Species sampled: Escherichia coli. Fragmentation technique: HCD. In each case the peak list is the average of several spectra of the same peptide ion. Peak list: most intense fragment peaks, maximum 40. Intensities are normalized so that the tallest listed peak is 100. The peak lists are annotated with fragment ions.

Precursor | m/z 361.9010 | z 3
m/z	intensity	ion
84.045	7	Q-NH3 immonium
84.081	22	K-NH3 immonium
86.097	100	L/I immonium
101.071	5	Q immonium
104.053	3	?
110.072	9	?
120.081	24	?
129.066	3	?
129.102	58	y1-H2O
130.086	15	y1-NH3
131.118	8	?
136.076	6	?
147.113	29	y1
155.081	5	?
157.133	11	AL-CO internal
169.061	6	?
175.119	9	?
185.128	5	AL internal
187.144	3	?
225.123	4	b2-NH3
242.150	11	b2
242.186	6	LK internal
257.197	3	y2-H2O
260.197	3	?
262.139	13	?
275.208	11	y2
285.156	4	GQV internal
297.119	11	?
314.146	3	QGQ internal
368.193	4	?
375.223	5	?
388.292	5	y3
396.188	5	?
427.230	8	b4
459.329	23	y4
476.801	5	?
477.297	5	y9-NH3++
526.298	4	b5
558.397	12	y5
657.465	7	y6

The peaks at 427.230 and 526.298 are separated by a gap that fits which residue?
With a residue mass of 99.068, valine (V) matches the gap of 99.068.

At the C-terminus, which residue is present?
K, lysine.

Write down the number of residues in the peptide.
The peptide is 10 residues long.

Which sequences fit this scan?
IQGQVVALKK
Confidence: 99%

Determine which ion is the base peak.
The signal at m/z 86.097 corresponds to L/I immonium, namely the immonium ion of leucine or isoleucine.

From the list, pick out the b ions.
b2, b4 and b5.

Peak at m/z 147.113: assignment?
At m/z 147.113 the ion is y1, which denotes the last residue (K), charge 1+.